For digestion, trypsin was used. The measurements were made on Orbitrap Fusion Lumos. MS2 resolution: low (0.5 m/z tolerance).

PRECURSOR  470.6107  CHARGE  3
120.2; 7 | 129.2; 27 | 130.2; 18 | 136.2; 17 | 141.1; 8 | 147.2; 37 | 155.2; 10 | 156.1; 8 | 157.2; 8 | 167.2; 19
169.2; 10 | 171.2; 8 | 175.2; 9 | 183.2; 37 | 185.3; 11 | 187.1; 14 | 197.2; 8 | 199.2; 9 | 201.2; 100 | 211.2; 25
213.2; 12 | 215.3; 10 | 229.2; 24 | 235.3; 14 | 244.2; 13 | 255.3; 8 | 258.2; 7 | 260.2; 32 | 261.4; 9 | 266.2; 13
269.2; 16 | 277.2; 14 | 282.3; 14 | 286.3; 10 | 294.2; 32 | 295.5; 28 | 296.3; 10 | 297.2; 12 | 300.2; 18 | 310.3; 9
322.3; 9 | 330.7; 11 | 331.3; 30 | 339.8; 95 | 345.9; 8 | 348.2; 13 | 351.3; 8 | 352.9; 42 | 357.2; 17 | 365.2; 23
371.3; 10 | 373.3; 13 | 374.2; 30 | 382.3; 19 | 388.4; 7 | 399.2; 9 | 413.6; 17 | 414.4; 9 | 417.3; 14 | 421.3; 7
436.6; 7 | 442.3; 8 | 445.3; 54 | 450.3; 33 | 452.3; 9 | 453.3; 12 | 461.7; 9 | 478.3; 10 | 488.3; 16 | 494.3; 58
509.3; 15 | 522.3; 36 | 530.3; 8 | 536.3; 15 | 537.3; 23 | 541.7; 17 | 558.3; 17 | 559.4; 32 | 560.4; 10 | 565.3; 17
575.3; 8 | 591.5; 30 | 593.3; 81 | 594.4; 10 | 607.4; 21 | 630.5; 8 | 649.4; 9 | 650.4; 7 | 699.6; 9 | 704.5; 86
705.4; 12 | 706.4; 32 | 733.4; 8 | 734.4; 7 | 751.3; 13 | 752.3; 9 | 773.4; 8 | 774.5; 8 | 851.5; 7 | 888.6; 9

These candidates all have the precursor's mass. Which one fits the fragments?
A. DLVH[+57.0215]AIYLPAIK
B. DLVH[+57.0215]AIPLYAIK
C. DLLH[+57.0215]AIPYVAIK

B

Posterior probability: 90%
Labelled peaks: 147.2 is y1, 260.2 is y2, 331.3 is y3, 494.3 is y4, 607.4 is y5, 704.5 is y6, 352.9 is y6++, 888.6 is y8, 445.3 is y8++, 591.5 is y10++, 229.2 is b2, 522.3 is b4, 593.3 is b5, 297.2 is b5++, 706.4 is b6, 129.2 is y1-H2O, 575.3 is b5-H2O, 201.2 is a2, 300.2 is a3, 136.2 is imm(Y), 594.4 is b5 isotope, 705.4 is y6 isotope